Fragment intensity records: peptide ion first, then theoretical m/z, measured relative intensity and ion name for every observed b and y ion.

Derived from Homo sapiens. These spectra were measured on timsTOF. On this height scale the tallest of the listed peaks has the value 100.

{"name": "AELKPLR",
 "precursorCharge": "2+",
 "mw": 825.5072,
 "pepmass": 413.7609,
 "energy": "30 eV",
 "ms2": [[201.087,51,"b2"],[385.256,100,"y3"],[513.351,16,"y4"],[626.435,55,"y5"],[755.477,7,"y6"]]}

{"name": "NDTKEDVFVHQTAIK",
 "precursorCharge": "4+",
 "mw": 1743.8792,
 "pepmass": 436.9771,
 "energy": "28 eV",
 "ms2": [[260.197,65,"y2"],[349.203,99,"y6^2"],[398.737,76,"y7^2"],[432.282,77,"y4"],[521.806,52,"y9^2"],[560.340,85,"y5"],[643.841,81,"y11^2"],[697.399,100,"y6"],[703.289,11,"b6"],[796.468,63,"y7"],[802.358,18,"b7"],[1042.604,10,"y9"],[1157.631,48,"y10"]]}

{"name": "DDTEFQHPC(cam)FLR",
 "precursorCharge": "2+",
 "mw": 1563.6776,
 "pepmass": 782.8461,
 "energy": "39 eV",
 "ms2": [[288.203,30,"y2"],[332.109,6,"b3"],[461.151,22,"b4"],[595.302,39,"y4"],[608.220,43,"b5"],[692.355,100,"y5"],[736.278,9,"b6"],[829.414,59,"y6"],[873.337,9,"b7"],[957.472,26,"y7"],[970.390,37,"b8"],[1104.541,14,"y8"],[1233.583,14,"y9"],[1277.489,16,"b10"]]}

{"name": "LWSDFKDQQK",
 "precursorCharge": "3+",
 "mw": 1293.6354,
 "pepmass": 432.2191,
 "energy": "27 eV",
 "ms2": [[275.171,29,"y2"],[389.200,50,"b6^2"],[397.214,71,"y6^2"],[454.727,51,"y7^2"],[498.243,60,"y8^2"],[518.257,33,"y4"],[591.283,100,"y9^2"],[646.352,17,"y5"],[777.393,28,"b6"],[793.420,46,"y6"],[908.447,41,"y7"],[995.479,24,"y8"]]}

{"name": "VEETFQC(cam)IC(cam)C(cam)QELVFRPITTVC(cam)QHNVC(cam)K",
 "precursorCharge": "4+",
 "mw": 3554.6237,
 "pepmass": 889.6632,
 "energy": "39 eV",
 "ms2": [[358.161,68,"b3"],[459.209,100,"b4"],[520.255,6,"y4"],[606.277,54,"b5"],[657.314,44,"y5"],[728.855,58,"y12^2"],[734.336,35,"b6"],[785.372,38,"y6"],[806.906,50,"y13^2"],[880.440,55,"y14^2"],[894.366,19,"b7"],[929.974,38,"y15^2"],[945.403,48,"y7"],[986.516,41,"y16^2"],[1007.450,32,"b8"],[1098.997,56,"b17^2"],[1115.067,53,"y18^2"],[1195.082,37,"y19^2"],[1206.063,63,"b19^2"],[1275.098,92,"y20^2"]]}

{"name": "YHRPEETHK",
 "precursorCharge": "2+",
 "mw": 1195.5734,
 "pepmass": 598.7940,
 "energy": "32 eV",
 "ms2": [[385.219,100,"y3"],[643.305,67,"y5"],[683.326,72,"b5"],[740.357,24,"y6"],[812.369,94,"b6"],[896.458,60,"y7"],[913.416,68,"b7"],[1050.475,17,"b8"]]}